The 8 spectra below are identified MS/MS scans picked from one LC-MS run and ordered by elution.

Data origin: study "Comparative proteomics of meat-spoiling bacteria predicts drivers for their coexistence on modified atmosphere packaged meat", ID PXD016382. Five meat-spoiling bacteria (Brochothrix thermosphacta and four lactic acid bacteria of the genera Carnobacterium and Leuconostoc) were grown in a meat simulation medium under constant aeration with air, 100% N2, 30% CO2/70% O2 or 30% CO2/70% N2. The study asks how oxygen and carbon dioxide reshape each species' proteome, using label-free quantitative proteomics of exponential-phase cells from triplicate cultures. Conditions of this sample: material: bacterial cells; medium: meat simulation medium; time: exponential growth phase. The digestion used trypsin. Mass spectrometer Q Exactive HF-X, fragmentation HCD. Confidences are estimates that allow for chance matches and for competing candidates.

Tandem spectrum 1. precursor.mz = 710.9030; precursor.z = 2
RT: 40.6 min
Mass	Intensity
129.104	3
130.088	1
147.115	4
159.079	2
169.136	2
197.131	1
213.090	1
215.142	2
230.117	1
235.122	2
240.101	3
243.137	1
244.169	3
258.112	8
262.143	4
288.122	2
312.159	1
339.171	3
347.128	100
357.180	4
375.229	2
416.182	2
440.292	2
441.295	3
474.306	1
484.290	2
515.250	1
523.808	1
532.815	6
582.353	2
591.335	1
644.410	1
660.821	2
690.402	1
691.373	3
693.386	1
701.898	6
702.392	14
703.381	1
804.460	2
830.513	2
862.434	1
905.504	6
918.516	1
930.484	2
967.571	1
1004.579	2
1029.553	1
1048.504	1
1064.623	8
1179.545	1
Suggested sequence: QEVPHSVAVVIDK (high)
Precursor error: +13.6 ppm
Share of listed intensity explained: 36%
Residues whose order the peaks leave open: Q1-E2, S6-V7, A8-V10
What each peak is: 129.104 (y(1)-H2O) | 130.088 (y(1)-NH3) | 147.115 (y(1)) | 230.117 (a(2)) | 240.101 (b(2)-H2O) | 258.112 (b(2)) | 262.143 (y(2)) | 339.171 (b(3)-H2O) | 357.180 (b(3)) | 375.229 (y(3)) | 484.290 (y(9)^2+) | 523.808 (y(10)-H2O^2+) | 532.815 (y(10)^2+) | 582.353 (y(11)^2+) | 591.335 (int(PHSVAV)) | 644.410 (y(6)) | 701.898 (p-H2O^2+) | 702.392 (p-NH3^2+) | 830.513 (y(8)) | 930.484 (b(9)-NH3) | 967.571 (y(9)) | 1029.553 (b(10)-NH3) | 1064.623 (y(10))
Likely co-fragmented peptide: TGEQVTLSSDAALK (2+), giving 159.079 (b(2)) | 288.122 (b(3)) | 416.182 (b(4)) | 515.250 (b(5)) | 691.373 (y(7)) | 804.460 (y(8)) | 905.504 (y(9)) | 1004.579 (y(10))

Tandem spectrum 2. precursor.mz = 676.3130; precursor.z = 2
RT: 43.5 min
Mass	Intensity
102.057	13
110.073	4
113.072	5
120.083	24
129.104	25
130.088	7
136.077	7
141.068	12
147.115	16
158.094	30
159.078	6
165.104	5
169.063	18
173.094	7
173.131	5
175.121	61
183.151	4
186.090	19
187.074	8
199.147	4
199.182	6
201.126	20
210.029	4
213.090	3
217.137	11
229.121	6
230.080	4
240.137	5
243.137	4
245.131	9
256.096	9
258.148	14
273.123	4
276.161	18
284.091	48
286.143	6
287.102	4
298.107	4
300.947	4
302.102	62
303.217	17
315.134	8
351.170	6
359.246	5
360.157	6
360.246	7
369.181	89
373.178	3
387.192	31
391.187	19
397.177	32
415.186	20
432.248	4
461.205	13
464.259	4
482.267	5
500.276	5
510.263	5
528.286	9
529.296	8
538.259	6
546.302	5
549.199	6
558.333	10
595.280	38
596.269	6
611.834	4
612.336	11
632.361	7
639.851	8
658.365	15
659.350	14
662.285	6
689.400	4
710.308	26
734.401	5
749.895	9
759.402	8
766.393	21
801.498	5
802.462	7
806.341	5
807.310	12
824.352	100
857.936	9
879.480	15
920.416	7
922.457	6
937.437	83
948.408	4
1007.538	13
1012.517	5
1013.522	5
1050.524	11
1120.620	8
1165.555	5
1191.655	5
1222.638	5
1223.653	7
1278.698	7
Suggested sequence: EGDIINDGFDEK (high)
Precursor error: +12.9 ppm
Share of listed intensity explained: 51%
Residues whose order the peaks leave open: E1-G2
What each peak is: 102.057 (a(1)) | 120.083 (immonium F) | 129.104 (y(1)-H2O) | 130.088 (y(1)-NH3) | 147.115 (y(1)) | 159.078 (a(2)) | 169.063 (b(2)-H2O) | 187.074 (b(2)) | 201.126 (int(DI-CO)) | 229.121 (int(DI)) | 230.080 (int(ND)) | 258.148 (y(2)-H2O) | 276.161 (y(2)) | 284.091 (b(3)-H2O) | 286.143 (int(GDI)) | 287.102 (int(NDG)) | 302.102 (b(3)) | 373.178 (y(3)-H2O) | 387.192 (a(4)) | 391.187 (y(3)) | 397.177 (b(4)-H2O) | 415.186 (b(4)) | 510.263 (b(5)-H2O) | 538.259 (y(4)) | 595.280 (y(5)) | 710.308 (y(6)) | 806.341 (y(7)-H2O) | 824.352 (y(7)) | 920.416 (y(8)-NH3) | 937.437 (y(8)) | 1050.524 (y(9)) | 1165.555 (y(10))
Likely co-fragmented peptide: NAETDGYSALQLGYQDKR (3+), giving 175.121 (y(1)) | 186.090 (b(2)) | 303.217 (y(2)) | 315.134 (b(3)) | 546.302 (y(4)) | 766.393 (y(6)) | 879.480 (y(7)) | 1007.538 (y(8)) | 1120.620 (y(9)) | 1191.655 (y(10)) | 1278.698 (y(11))

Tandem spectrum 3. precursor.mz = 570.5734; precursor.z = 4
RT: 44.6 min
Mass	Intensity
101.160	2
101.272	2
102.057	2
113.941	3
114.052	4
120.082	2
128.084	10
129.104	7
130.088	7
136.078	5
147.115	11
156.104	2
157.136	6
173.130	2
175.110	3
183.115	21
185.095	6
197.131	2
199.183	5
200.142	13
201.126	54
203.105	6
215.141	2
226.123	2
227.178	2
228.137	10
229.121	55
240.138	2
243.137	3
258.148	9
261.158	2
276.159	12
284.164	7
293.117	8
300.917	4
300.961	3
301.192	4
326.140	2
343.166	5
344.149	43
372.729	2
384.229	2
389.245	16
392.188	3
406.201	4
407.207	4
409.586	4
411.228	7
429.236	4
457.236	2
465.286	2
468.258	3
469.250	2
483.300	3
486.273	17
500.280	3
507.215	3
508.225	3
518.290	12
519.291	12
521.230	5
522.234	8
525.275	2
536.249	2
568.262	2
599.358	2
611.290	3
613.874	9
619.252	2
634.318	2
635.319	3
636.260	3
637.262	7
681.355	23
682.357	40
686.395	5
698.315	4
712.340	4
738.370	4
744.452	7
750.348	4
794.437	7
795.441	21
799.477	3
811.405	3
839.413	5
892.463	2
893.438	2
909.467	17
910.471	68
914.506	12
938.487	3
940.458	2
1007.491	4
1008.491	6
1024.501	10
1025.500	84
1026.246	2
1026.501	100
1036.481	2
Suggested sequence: NPQTGAEIEIPASKVPAFKPGK (fairly high)
Precursor error: +14.2 ppm
Share of listed intensity explained: 8%
Residues whose order the peaks leave open: N1-E7, P11-V15, P16-K19, P20-G21
What each peak is: 102.057 (immonium E) | 120.082 (immonium F) | 129.104 (y(1)-H2O) | 130.088 (y(1)-NH3) | 147.115 (y(1)) | 284.164 (y(3)-NH3) | 301.192 (y(3)) | 372.729 (y(7)^2+) | 409.586 (y(12)^3+) | 613.874 (y(12)^2+) | 698.315 (b(7)) | 744.452 (y(7)) | 811.405 (b(8)) | 940.458 (b(9))
Likely co-fragmented peptide: IDDLYEIEK (2+), giving 229.121 (b(2)) | 276.159 (y(2)) | 344.149 (b(3)) | 389.245 (y(3)) | 457.236 (b(4)) | 518.290 (y(4)) | 681.355 (y(5)) | 794.437 (y(6)) | 909.467 (y(7)) | 1024.501 (y(8))

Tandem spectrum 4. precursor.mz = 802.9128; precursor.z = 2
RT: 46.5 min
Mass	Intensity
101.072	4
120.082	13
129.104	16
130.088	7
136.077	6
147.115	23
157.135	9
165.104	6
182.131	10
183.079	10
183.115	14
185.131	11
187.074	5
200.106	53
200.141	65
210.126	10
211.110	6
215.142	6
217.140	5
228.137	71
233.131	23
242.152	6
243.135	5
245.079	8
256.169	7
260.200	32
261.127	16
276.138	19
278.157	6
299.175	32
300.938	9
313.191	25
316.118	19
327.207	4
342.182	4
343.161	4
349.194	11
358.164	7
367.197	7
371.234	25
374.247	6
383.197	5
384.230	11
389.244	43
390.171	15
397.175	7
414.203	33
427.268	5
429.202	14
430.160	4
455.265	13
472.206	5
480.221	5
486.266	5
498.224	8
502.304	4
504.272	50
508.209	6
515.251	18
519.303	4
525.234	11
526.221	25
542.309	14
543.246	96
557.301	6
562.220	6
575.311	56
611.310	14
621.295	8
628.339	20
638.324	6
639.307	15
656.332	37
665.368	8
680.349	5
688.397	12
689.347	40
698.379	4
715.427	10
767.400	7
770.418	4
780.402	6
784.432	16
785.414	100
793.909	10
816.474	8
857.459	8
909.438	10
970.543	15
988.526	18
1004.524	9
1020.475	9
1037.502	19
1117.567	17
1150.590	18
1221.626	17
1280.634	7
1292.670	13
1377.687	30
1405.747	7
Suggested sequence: QVPYEGDTPVAVAMK (high)
Precursor error: +12.1 ppm
Share of listed intensity explained: 26%
Residues whose order the peaks leave open: Q1-V2, G6-D7, P9-V10, A11-V12
What each peak is: 101.072 (a(1)) | 129.104 (y(1)-H2O) | 130.088 (y(1)-NH3) | 136.077 (immonium Y) | 147.115 (y(1)) | 200.141 (a(2)) | 210.126 (b(2)-H2O) | 211.110 (b(2)-NH3) | 228.137 (b(2)) | 242.152 (int(AVA)) | 261.127 (y(2)-NH3) | 278.157 (y(2)) | 349.194 (y(3)) | 390.171 (int(PYE)) | 519.303 (y(5)) | 562.220 (int(PYEGD)) | 680.349 (y(13)-H2O^2+) | 689.347 (y(13)^2+) | 715.427 (y(7)) | 793.909 (p-H2O^2+) | 816.474 (y(8)) | 988.526 (y(10)) | 1117.567 (y(11)) | 1280.634 (y(12)) | 1377.687 (y(13))

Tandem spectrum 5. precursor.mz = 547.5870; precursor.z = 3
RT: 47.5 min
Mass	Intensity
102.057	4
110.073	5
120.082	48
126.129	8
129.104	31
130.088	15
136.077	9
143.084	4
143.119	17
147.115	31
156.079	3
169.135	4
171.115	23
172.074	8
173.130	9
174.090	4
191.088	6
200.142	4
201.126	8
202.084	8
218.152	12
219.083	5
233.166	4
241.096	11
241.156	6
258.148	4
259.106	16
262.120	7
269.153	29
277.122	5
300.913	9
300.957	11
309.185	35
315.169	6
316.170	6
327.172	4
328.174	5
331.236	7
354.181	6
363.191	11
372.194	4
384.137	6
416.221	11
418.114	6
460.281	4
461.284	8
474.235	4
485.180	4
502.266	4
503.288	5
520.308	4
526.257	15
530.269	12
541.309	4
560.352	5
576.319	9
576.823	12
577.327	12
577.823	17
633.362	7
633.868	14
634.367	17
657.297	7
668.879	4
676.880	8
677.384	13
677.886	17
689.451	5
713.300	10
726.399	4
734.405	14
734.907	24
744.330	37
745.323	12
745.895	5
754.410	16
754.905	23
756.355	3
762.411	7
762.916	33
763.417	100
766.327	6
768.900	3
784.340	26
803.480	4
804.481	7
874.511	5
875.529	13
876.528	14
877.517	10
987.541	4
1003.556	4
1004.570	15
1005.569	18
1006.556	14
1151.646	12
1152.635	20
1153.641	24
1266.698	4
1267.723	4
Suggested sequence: DMHTIDAISMYSEK (high)
Precursor error: +10.3 ppm
Share of listed intensity explained: 19%
Residues whose order the peaks leave open: D1-H3, I5-D6, S12-E13
What each peak is: 102.057 (immonium E) | 110.073 (immonium H) | 129.104 (y(1)-H2O) | 130.088 (y(1)-NH3) | 136.077 (immonium Y) | 147.115 (y(1)) | 219.083 (a(2)) | 258.148 (y(2)-H2O) | 363.191 (y(3)) | 384.137 (b(3)) | 485.180 (b(4)) | 526.257 (y(4)) | 657.297 (y(5)) | 713.300 (b(6)) | 744.330 (y(6)) | 766.327 (b(7)-H2O) | 784.340 (b(7))

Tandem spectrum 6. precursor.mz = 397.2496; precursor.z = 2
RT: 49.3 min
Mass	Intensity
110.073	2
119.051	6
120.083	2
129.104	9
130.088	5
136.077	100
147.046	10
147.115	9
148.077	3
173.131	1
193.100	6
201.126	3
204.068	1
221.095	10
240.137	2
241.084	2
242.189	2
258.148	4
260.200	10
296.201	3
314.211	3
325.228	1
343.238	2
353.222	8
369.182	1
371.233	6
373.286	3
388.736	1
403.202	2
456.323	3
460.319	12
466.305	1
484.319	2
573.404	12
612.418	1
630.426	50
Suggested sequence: YGLSLLK (high)
Precursor error: +12.7 ppm
Share of listed intensity explained: 85%
Residues whose order the peaks leave open: none
What each peak is: 129.104 (y(1)-H2O) | 130.088 (y(1)-NH3) | 136.077 (immonium Y) | 147.115 (y(1)) | 173.131 (int(LS-CO)) | 193.100 (a(2)) | 201.126 (int(LS)) | 221.095 (b(2)) | 240.137 (int(GLS-H2O)) | 242.189 (y(2)-H2O) | 258.148 (int(GLS)) | 260.200 (y(2)) | 296.201 (int(LSL-H2O)) | 314.211 (int(LSL)) | 371.233 (int(GLSL)) | 373.286 (y(3)) | 388.736 (p-NH3^2+) | 403.202 (b(4)-H2O) | 460.319 (y(4)) | 573.404 (y(5)) | 612.418 (y(6)-H2O) | 630.426 (y(6))

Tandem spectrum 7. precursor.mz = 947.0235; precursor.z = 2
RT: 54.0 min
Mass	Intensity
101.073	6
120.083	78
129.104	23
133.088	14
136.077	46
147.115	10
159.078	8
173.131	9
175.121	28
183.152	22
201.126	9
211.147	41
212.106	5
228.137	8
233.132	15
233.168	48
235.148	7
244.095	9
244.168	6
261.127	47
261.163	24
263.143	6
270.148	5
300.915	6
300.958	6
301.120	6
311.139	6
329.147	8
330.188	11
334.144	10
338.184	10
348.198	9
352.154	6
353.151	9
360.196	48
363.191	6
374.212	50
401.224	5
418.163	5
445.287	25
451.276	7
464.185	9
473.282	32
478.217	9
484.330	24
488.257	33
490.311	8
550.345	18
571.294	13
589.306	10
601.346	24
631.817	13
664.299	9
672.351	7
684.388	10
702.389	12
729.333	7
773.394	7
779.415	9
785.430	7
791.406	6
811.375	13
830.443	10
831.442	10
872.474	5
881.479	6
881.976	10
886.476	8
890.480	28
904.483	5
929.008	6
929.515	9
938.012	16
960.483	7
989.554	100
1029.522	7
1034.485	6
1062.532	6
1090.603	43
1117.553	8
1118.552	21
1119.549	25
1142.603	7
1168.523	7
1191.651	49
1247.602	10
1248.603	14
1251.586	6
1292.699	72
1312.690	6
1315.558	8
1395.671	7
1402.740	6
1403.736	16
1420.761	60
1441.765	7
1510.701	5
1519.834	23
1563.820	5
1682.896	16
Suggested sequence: IPYVQTTTPINDVIYR (high)
Precursor error: +14.8 ppm
Share of listed intensity explained: 59%
Residues whose order the peaks leave open: P9-I10, N11-D12
What each peak is: 101.073 (immonium Q) | 136.077 (immonium Y) | 175.121 (y(1)) | 183.152 (a(2)) | 211.147 (b(2)) | 228.137 (int(VQ)) | 233.132 (int(PY-CO)) | 235.148 (int(YV-CO)) | 261.127 (int(PY)) | 263.143 (int(YV)) | 329.147 (int(NDV)) | 338.184 (y(2)) | 360.196 (int(PYV)) | 374.212 (b(3)) | 445.287 (a(4)) | 451.276 (y(3)) | 473.282 (b(4)) | 488.257 (int(PYVQ)) | 550.345 (y(4)) | 589.306 (int(PYVQT)) | 601.346 (b(5)) | 702.389 (b(6)) | 779.415 (y(6)) | 785.430 (b(7)-H2O) | 881.479 (y(15)-H2O^2+) | 881.976 (y(15)-H2O^2+ M+1) | 886.476 (b(8)-H2O) | 890.480 (y(15)^2+) | 904.483 (b(8)) | 938.012 (p-H2O^2+) | 989.554 (y(8)) | 1090.603 (y(9)) | 1191.651 (y(10)) | 1292.699 (y(11)) | 1402.740 (y(12)-H2O) | 1403.736 (y(12)-NH3) | 1420.761 (y(12)) | 1519.834 (y(13)) | 1682.896 (y(14))

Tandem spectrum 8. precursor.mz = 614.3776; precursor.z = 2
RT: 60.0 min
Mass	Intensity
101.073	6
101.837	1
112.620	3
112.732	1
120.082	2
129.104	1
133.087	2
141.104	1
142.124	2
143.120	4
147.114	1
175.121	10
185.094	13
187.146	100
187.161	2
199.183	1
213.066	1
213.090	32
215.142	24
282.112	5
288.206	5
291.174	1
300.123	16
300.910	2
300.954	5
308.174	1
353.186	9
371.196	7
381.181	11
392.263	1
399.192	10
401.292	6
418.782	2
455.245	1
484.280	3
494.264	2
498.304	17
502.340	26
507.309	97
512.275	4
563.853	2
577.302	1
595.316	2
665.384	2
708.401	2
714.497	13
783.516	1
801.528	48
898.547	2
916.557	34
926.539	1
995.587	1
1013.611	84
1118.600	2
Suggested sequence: TLPDSVLTLIR (high)
Precursor error: +14.0 ppm
Share of listed intensity explained: 87%
Residues whose order the peaks leave open: V6-L7
What each peak is: 175.121 (y(1)) | 185.094 (int(PD-CO)) | 187.146 (a(2)) | 213.090 (int(PD)) | 215.142 (b(2)) | 282.112 (int(PDS-H2O)) | 288.206 (y(2)) | 300.123 (int(PDS)) | 392.263 (y(7)-H2O^2+) | 399.192 (int(PDSV)) | 401.292 (y(3)) | 498.304 (y(9)-H2O^2+) | 502.340 (y(4)) | 507.309 (y(9)^2+) | 512.275 (int(PDSVL)) | 563.853 (y(10)^2+) | 595.316 (b(6)-H2O) | 708.401 (b(7)-H2O) | 714.497 (y(6)) | 783.516 (y(7)-H2O) | 801.528 (y(7)) | 898.547 (y(8)-H2O) | 916.557 (y(8)) | 1013.611 (y(9))